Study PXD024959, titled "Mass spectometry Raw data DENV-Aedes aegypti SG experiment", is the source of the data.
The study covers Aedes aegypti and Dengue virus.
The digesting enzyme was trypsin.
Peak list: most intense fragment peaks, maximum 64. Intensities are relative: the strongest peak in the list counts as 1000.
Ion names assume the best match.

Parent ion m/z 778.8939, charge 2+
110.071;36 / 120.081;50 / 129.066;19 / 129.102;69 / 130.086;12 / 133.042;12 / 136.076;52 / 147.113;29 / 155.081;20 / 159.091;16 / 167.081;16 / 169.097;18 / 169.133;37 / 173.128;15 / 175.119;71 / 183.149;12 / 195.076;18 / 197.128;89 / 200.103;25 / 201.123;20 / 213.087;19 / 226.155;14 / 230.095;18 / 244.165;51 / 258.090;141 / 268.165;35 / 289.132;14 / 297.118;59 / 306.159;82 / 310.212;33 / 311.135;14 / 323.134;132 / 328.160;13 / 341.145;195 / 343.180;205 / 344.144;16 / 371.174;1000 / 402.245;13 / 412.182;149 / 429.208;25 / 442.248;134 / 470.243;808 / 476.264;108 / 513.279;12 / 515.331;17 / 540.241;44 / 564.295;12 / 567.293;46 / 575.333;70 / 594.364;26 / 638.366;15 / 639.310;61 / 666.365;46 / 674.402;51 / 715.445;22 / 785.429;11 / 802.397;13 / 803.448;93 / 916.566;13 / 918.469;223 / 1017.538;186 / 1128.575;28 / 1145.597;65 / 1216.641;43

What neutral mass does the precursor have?
Applying (m/z − 1.00728) × 2 yields 1555.773 Da.

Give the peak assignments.
175.119 is y1, 195.076 is b2-H2O, 213.087 is b2, 289.132 is y2-NH3, 306.159 is y2, 323.134 is b3-H2O, 328.160 is QAQ internal, 341.145 is b3, 344.144 is VDE internal, 412.182 is b4, 429.208 is TQAQ internal, 476.264 is y4, 540.241 is b5, 564.295 is y10-H2O^2+, 575.333 is y5, 639.310 is b6, 674.402 is y6, 785.429 is y7-H2O, 803.448 is y7, 918.469 is y8, 1017.538 is y9, 1128.575 is y10-NH3, 1145.597 is y10, 1216.641 is y11

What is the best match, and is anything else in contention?
(-17.03)-QTQAQVDEVVGIMR (99%)

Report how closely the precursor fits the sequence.
Error +4.4 ppm vs. calculated m/z 778.8905.

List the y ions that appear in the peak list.
y1, y2, y4, y5, y6, y7, y8, y9, y10 and y11.